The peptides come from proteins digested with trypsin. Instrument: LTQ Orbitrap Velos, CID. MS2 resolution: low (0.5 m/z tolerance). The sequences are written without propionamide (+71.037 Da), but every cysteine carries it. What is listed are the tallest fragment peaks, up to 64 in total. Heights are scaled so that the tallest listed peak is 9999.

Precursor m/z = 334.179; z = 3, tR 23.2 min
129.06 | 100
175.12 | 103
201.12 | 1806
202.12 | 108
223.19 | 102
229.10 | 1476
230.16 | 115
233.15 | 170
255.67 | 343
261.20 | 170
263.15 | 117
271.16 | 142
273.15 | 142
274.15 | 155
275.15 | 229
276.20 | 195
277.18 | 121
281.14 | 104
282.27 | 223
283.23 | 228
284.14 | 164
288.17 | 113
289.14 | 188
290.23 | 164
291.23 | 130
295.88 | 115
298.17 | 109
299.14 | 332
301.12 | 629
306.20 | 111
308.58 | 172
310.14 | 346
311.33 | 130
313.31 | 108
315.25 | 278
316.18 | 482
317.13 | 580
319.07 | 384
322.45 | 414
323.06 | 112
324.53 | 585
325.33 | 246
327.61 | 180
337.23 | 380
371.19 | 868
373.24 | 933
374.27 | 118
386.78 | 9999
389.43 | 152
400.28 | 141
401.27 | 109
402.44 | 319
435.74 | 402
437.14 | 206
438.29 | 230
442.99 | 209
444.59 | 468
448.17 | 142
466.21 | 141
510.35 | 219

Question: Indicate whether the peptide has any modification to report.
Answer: No, none to report.

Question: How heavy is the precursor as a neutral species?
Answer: 999.515 Da, found by subtracting 1.00728 from the m/z and multiplying the difference by 3.

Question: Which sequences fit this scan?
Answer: DLVYHPTR 99%

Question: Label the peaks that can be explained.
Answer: 386.78 = y_6++ | 201.12 = a_2 | 229.10 = b_2 | 373.24 = y_3 | 337.23 = y_5++ | 255.67 = y_4++ | 510.35 = y_4 | 374.27 = y_3 isotope

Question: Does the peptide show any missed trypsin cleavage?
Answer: No missed cleavages.

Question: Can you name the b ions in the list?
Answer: b2.

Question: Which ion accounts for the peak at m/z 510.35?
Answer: m/z 510.35, ion y_4, the last 4 residues (HPTR), charge 1+.